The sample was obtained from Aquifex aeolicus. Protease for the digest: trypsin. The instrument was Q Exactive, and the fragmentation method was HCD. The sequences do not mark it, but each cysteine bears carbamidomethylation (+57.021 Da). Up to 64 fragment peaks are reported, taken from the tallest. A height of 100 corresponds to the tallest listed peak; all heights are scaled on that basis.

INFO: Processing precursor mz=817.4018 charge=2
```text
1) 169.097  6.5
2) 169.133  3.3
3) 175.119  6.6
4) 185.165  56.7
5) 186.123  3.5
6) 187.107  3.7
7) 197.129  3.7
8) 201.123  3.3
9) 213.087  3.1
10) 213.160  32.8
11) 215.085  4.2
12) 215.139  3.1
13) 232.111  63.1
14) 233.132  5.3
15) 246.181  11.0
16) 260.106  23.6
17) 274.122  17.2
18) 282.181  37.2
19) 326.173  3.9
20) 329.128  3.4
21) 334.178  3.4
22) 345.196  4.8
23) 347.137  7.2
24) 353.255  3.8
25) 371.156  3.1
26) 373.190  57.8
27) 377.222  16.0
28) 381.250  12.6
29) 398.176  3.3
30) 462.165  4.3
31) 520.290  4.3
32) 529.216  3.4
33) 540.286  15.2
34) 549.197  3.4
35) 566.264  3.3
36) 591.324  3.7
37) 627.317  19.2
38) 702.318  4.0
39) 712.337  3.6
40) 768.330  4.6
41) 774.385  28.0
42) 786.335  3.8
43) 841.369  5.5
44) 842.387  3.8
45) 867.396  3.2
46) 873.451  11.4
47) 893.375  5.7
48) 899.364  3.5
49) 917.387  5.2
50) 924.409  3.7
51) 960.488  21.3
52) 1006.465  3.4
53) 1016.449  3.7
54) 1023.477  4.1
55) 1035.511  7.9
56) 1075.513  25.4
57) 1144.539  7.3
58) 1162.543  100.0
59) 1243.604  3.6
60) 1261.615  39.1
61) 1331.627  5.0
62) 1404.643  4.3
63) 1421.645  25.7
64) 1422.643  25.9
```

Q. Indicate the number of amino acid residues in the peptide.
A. It contains 14 residues.

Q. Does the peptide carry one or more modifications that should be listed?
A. No reportable modification.

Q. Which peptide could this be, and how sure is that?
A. VLCVSDSVFSYMVK (0.99)

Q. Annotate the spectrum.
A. 169.097 = int. VS-H2O; 185.165 = a2; 187.107 = int. VS; 213.160 = b2; 232.111 = int. CV-CO; 246.181 = y2; 260.106 = int. CV; 274.122 = int. LC; 329.128 = int. CVS-H2O; 334.178 = int. SVF; 345.196 = a3; 347.137 = int. CVS; 373.190 = b3; 377.222 = y3; 462.165 = int. CVSD; 540.286 = y4; 627.317 = y5; 702.318 = y12-H2O++; 774.385 = y6; 873.451 = y7; 960.488 = y8; 1075.513 = y9; 1144.539 = y10-H2O; 1162.543 = y10; 1243.604 = y11-H2O; 1261.615 = y11; 1421.645 = y12; 1422.643 = y12 13C

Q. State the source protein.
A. CRISPR type III-associated protein domain-containing protein (aq_385, O66706), residues 208 to 221.

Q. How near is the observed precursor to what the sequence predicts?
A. Using the theoretical m/z of 817.4019, one obtains an error of -0.1 ppm.

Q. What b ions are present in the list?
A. b2 and b3.